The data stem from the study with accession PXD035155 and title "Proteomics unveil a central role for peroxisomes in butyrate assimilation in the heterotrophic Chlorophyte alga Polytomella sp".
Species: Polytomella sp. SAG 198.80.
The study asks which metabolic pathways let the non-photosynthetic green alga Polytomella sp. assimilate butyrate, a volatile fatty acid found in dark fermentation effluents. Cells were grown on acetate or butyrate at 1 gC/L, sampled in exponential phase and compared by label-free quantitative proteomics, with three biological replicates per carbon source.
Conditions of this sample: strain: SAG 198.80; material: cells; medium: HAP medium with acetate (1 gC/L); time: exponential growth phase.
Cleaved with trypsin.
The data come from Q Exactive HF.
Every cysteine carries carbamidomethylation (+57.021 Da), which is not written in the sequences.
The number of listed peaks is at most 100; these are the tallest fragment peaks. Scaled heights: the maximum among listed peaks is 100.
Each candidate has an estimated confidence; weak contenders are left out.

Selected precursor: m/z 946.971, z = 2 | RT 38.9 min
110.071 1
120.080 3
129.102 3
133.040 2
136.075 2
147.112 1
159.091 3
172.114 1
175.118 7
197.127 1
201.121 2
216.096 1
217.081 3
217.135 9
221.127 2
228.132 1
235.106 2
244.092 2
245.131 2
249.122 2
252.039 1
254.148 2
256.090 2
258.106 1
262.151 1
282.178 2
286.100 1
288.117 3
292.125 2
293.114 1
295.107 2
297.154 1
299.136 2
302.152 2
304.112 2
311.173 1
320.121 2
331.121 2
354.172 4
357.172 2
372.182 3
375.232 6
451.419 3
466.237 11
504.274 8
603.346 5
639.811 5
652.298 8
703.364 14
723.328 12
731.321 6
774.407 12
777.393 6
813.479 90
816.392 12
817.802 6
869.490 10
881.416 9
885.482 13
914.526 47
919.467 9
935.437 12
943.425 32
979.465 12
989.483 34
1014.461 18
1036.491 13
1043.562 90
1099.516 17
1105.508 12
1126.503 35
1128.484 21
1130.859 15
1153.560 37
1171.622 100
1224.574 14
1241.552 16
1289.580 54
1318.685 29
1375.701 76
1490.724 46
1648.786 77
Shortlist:
1. MIGTDGFQETPIVEVTR (0.99)
Elemental formula: C82H133N21O28S | Intensity explained: 54% | Bond coverage: 13 of 16 | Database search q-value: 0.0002 | Precursor neutral mass: 1891.927 Da
Annotation:
  1171.622 y(10)
  813.479 y(7)
  1043.562 y(9)
  1648.786 y(15)
  1375.701 y(12)
  914.526 y(8)
  1490.724 y(13)
  1318.685 y(11)
  816.392 y(15)-NH3^2
  217.135 a(2)
  504.274 y(4)
  175.118 y(1)
  375.232 y(3)
  603.346 y(5)
  120.080 immonium F
  217.081 int(TD)
  245.131 b(2)
  331.121 int(GTDG)
  302.152 b(3)
  320.121 int(DGF)
  201.121 int(VT)
  258.106 int(QE)